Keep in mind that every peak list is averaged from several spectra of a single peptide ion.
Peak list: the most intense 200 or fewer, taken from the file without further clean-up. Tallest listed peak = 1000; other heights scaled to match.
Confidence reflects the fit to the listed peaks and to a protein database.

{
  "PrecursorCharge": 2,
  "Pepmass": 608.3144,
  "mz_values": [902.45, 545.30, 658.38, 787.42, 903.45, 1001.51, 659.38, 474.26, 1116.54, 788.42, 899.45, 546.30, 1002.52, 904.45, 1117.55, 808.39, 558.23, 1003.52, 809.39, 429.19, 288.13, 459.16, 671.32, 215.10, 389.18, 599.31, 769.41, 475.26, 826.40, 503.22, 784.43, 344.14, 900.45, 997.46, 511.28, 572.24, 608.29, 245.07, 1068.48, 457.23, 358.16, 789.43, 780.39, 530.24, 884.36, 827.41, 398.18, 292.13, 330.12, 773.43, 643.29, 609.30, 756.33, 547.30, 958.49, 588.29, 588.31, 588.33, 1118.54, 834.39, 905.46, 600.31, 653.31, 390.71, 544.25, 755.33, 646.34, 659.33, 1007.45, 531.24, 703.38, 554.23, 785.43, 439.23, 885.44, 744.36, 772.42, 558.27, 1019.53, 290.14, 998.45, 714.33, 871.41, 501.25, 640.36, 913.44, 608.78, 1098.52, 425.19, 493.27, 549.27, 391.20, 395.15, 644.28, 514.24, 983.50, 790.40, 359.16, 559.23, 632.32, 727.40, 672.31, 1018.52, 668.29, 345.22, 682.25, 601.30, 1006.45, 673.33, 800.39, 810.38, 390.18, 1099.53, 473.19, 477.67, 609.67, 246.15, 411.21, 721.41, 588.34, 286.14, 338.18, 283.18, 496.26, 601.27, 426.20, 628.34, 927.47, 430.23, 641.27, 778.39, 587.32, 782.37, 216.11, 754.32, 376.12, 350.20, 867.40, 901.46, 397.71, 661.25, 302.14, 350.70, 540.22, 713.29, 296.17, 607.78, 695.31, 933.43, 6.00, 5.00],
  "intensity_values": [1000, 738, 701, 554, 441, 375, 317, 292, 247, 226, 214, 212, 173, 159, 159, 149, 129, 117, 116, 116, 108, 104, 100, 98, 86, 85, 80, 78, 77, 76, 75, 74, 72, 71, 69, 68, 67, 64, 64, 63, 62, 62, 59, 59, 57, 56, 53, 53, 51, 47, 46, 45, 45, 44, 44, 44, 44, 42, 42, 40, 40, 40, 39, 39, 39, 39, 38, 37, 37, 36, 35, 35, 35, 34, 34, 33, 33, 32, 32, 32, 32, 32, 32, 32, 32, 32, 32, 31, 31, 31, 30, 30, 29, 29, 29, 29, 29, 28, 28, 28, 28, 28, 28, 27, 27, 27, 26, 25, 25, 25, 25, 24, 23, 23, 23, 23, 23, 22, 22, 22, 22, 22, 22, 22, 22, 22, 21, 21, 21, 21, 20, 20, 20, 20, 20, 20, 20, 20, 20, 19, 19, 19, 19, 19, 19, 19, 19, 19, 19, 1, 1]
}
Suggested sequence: VDVDELAEVAR - 0.99
Molecular formula: C51H86N14O20
Theoretical neutral mass: 1214.6143 Da
Matched intensity: 64%
Backbone bonds with an ion: 9 of 10
Residues whose order the peaks leave open: A10-R11
Peak identities: b2 215.10; int. DE 245.07; y2 246.15; int. DVD 330.12; int. VDE 344.14; y3 345.22; int. DEL 358.16; int. DEL 13C 359.16; b4 429.19; int. VDEL 457.23; int. DVDE 459.16; y4 474.26; y4 13C 475.26; y9²⁺ 501.25; a5 530.24; a5 13C 531.24; b5-H2O 540.22; y5 545.30; y5 13C 546.30; y5 13C2 547.30; b5 558.23; b5 13C 559.23; y6-H2O 640.36; y6 658.38; y6 13C 659.38; b6 671.32; b6 13C 672.31; y7-H2O 769.41; y7 787.42; y7 13C 788.42; y7 13C2 789.43; y8 902.45; y8 13C 903.45; y8 13C2 904.45; y8 13C3 905.46; y9-H2O 983.50; y9 1001.51; y9 13C 1002.52; y9 13C2 1003.52; y10-H2O 1098.52; y10-H2O 13C 1099.53; y10 1116.54; y10 13C 1117.55; y10 13C2 1118.54

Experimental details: The biological material was derived from Zea mays. The method of fragmentation was CID.